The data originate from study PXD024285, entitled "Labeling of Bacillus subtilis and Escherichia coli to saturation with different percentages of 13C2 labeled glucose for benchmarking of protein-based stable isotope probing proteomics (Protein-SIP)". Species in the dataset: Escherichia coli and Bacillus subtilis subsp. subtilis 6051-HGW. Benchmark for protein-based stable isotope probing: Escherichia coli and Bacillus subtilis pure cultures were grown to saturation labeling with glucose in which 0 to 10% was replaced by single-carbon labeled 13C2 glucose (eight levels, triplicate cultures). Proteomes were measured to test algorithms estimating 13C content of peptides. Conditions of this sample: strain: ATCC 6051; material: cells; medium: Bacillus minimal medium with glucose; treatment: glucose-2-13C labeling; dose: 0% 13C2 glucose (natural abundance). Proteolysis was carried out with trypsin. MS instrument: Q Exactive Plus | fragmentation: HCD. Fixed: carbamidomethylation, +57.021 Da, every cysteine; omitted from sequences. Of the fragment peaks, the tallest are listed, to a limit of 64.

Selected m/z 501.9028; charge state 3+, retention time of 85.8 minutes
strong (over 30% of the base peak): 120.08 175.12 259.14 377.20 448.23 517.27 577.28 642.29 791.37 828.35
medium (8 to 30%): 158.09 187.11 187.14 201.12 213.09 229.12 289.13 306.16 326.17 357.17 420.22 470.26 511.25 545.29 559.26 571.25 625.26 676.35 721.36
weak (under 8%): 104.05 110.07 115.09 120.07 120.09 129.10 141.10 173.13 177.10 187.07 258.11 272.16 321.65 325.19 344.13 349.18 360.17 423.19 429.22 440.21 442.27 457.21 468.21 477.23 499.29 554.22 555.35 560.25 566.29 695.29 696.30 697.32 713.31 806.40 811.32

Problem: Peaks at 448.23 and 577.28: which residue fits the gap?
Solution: The residue matching the gap of 129.05 is glutamate (E), residue mass 129.04.

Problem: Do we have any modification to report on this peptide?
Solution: Nope.

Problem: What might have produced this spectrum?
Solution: MPDLNAADVEAAMR
Confidence: 99%
Alternative assignments: none in contention

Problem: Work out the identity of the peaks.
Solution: y5+ at 577.28, y4+ at 448.23, b8+ at 828.35, y1+ at 175.12, b6+ at 642.29, y7+ at 791.37, y3+ at 377.20, b5+ at 571.25, y6+ at 676.35, y2+ at 306.16, y5-H2O+ at 559.26, y1-NH3+ at 158.09, internal DL-CO at 201.12, internal PDL at 326.17, y2-NH3+ at 289.13, internal PD at 213.09, internal PDLNA at 511.25, b6-NH3+ at 625.26, internal DL at 229.12, b3+ at 344.13, internal PDLN at 440.21, b4+ at 457.21, internal AAD at 258.11, immonium M at 104.05, b7-NH3+ at 696.30, y5-NH3+ at 560.25, y3-NH3+ at 360.17, internal AD at 187.07, b5-NH3+ at 554.22
Probably mixed in: LGADIIEAGFPASSR, charge 3, m/z 501.93; its peaks: y3+ at 349.18, b4+ at 357.17, b5+ at 470.26, y5+ at 517.27, y7+ at 721.36